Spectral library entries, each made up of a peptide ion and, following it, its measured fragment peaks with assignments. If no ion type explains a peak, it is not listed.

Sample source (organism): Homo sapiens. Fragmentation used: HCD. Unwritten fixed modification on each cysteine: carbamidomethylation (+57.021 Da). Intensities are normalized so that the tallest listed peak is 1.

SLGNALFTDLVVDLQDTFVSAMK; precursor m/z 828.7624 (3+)
- 120.081 : 0.17 "imm. F"
- 129.102 : 0.07 "y1-H2O"
- 130.086 : 0.06 "y1-NH3"
- 147.113 : 0.24 "y1"
- 171.149 : 0.03 "int(VV-CO)"
- 173.128 : 0.45 "a2"
- 187.107 : 0.04 "int(VS)"
- 199.145 : 0.03 "int(VV)"
- 201.124 : 0.40 "b2"
- 213.160 : 0.03 "int(LV)"
- 215.103 : 0.13 "int(VD)"
- 217.082 : 0.06 "int(TD)"
- 229.119 : 0.21 "int(DL)"
- 242.150 : 0.17 "int(LQ)"
- 243.109 : 0.06 "int(GNA)"
- 244.092 : 0.14 "int(QD)"
- 249.123 : 0.04 "int(FT)"
- 278.154 : 0.24 "y2"
- 314.172 : 0.05 "int(VVD)"
- 330.167 : 0.12 "int(TDL)"
- 346.142 : 0.11 "int(FTD-H2O)"
- 349.190 : 0.23 "y3"
- 356.194 : 0.05 "int(LGNA)"
- 357.177 : 0.12 "int(DLQ)"
- 364.151 : 0.19 "int(FTD)"
- 372.187 : 0.04 "b4"
- 425.215 : 0.19 "b5-H2O"
- 426.197 : 0.25 "b5-NH3"
- 427.258 : 0.03 "int(DLVV)"
- 429.235 : 0.13 "int(TDLV)"
- 436.223 : 0.81 "y4"
- 443.224 : 0.26 "b5"
- 477.235 : 0.06 "int(LFTD)"
- 504.741 : 0.07 "y9-H2O²⁺"
- 513.753 : 0.04 "y9²⁺"
- 528.313 : 0.06 "a6"
- 535.291 : 0.33 "y5"
- 538.299 : 0.12 "b6-H2O"
- 539.285 : 0.23 "b6-NH3"
- 556.308 : 0.15 "b6"
- 668.340 : 0.14 "y12-H2O²⁺"
- 682.359 : 0.33 "y6"
- 686.351 : 0.22 "b7-NH3"
- 703.383 : 0.04 "b7"
- 783.410 : 0.53 "y7"
- 880.418 : 0.06 "y8-H2O"
- 898.434 : 1.00 "y8"
- 901.445 : 0.15 "b9-H2O"
- 919.451 : 0.44 "b9"
- 1008.484 : 0.06 "y9-H2O"
- 1009.470 : 0.33 "y9-NH3"
- 1014.522 : 0.19 "b10-H2O"
- 1015.520 : 0.24 "b10-NH3"
- 1026.493 : 0.74 "y9"
- 1032.532 : 0.34 "b10"
- 1113.584 : 0.15 "b11-H2O"
- 1131.611 : 0.19 "b11"
- 1139.567 : 0.27 "y10"
- 1254.608 : 0.56 "y11"
- 1345.708 : 0.04 "b13"
- 1353.672 : 0.34 "y12"
ID confidence: 0.99

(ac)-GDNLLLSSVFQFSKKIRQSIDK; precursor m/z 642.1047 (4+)
- 120.081 : 0.19 "imm. F"
- 129.102 : 0.13 "y1-H2O"
- 130.086 : 0.10 "y1-NH3"
- 147.113 : 0.14 "y1"
- 173.128 : 0.09 "int(LS-CO)"
- 183.113 : 0.08 "int(LS-H2O)"
- 199.180 : 0.45 "int(LL-CO)"
- 201.123 : 0.08 "int(LS)"
- 215.066 : 0.31 "b2"
- 227.175 : 0.20 "int(LL)"
- 230.077 : 0.66 "int(DN)"
- 256.129 : 0.18 "int(SSV-H2O)"
- 262.139 : 0.11 "y2"
- 274.139 : 0.05 "int(SSV)"
- 276.133 : 0.13 "int(FQ)"
- 301.114 : 0.13 "a3"
- 311.098 : 0.17 "b3-H2O"
- 329.109 : 0.83 "b3"
- 341.218 : 0.07 "int(NLL)"
- 343.160 : 0.05 "int(DNL)"
- 414.197 : 0.19 "a4"
- 424.181 : 0.07 "b4-H2O"
- 425.165 : 0.08 "b4-NH3"
- 442.193 : 0.55 "b4"
- 462.253 : 0.04 "y4"
- 538.248 : 0.09 "b5-NH3"
- 542.309 : 0.09 "y13³⁺"
- 555.273 : 0.07 "b5"
- 575.333 : 0.10 "y14³⁺"
- 601.866 : 0.08 "y10²⁺"
- 604.344 : 0.12 "y15³⁺"
- 633.355 : 0.31 "y16³⁺"
- 671.048 : 0.26 "y17³⁺"
- 675.397 : 0.28 "y11²⁺"
- 708.744 : 0.11 "y18³⁺"
- 730.420 : 0.06 "y12-H2O²⁺"
- 730.915 : 0.20 "y12-NH3²⁺"
- 739.428 : 0.21 "y12²⁺"
- 746.415 : 0.12 "y6"
- 803.957 : 0.08 "y13-H2O²⁺"
- 812.961 : 0.62 "y13²⁺"
- 841.487 : 0.05 "y7-H2O"
- 859.502 : 0.11 "y7"
- 862.496 : 0.22 "y14²⁺"
- 897.005 : 0.05 "y15-H2O²⁺"
- 897.505 : 0.07 "y15-NH3²⁺"
- 906.012 : 0.42 "y15²⁺"
- 940.523 : 0.12 "y16-H2O²⁺"
- 949.526 : 1.00 "y16²⁺"
- 987.592 : 0.13 "y8"
- 997.064 : 0.05 "y17-H2O²⁺"
- 1006.070 : 0.30 "y17²⁺"
- 1349.785 : 0.04 "y11"
ID confidence: 0.99